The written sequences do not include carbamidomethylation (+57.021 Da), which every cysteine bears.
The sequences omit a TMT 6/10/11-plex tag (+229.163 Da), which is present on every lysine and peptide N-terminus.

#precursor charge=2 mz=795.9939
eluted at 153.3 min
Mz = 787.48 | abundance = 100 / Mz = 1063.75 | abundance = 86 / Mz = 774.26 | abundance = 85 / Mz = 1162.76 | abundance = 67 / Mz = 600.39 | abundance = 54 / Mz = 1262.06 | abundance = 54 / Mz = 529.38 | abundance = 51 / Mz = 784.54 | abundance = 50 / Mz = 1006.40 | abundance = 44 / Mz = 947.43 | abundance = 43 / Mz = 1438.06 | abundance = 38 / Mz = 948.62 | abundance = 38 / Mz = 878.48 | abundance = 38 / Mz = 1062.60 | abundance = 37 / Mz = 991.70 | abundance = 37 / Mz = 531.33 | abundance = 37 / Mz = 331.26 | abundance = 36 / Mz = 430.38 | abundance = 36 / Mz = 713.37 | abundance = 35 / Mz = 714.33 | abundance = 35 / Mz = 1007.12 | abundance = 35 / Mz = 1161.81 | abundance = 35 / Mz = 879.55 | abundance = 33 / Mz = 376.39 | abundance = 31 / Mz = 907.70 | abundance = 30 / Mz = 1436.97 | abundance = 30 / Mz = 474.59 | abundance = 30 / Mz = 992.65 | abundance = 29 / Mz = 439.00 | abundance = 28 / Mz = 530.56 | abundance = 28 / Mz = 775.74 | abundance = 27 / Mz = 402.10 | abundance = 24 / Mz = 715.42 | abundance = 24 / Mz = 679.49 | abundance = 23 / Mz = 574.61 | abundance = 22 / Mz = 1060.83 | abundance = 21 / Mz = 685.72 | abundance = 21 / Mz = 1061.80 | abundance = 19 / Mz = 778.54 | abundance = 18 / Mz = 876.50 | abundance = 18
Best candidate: TVVALYAIATALR
Posterior probability: 50%
Competing matches: TVVAIYAIATALR - 50%
Precursor neutral mass: 1589.973 Da
Assigned peaks (best match):
y5: 531.33
y7 +AI: 715.42
y8 +Y: 878.48
y9 +L: 991.70
y10 +A: 1062.60
y11 +V: 1161.81
b1 +T: 331.26
b2 +V: 430.38
b3 +V: 529.38
b4 +A: 600.39
b5 +L: 713.37
b6 +Y: 876.50
b7 +A: 947.43
b8 +I: 1060.83
y9 isotope: 992.65

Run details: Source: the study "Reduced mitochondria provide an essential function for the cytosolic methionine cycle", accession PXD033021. The sample comes from Paratrimastix pyriformis. Recorded for this sample: material: cells; tmt channels: differential centrifugation subcellular fractions (LOPIT). Peptides were generated by digestion with trypsin. Spectra were recorded on Orbitrap Fusion using CID fragmentation. Low-resolution MS/MS; allow 0.5 m/z on fragment masses.